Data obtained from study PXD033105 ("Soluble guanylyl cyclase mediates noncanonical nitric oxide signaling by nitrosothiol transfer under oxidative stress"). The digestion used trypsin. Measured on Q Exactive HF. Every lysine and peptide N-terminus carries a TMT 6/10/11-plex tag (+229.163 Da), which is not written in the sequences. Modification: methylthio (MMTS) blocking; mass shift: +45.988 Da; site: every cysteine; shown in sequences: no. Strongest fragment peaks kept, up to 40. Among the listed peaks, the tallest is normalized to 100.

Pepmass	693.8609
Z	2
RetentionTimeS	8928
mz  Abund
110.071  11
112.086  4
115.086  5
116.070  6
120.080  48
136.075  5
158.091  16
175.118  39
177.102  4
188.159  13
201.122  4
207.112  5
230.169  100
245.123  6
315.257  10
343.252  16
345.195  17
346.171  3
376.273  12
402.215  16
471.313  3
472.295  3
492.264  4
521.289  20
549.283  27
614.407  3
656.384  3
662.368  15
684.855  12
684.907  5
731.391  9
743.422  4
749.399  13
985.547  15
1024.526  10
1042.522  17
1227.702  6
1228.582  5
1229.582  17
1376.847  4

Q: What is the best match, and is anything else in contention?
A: DGFLSFQTSR
Posterior probability: 0.99

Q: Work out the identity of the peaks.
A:
- y1, 175.12
- y9, 1042.52
- b1, 345.20
- b2, 402.22
- b3, 549.28
- b4, 662.37
- b5, 749.40
- b7, 1024.53
- y1-17, 158.09
- y2-17, 245.12
- y3-17, 346.17
- b5-18, 731.39
- a3, 521.29
- prec-18^2+, 684.86
- internal LS, 201.12
- Imm-R-17, 112.09
- Imm-F, 120.08
- cleaved tag, 230.17

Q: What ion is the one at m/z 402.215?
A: For m/z 402.215, the assignment is b2: the first 2 residues (DG), charge 1+.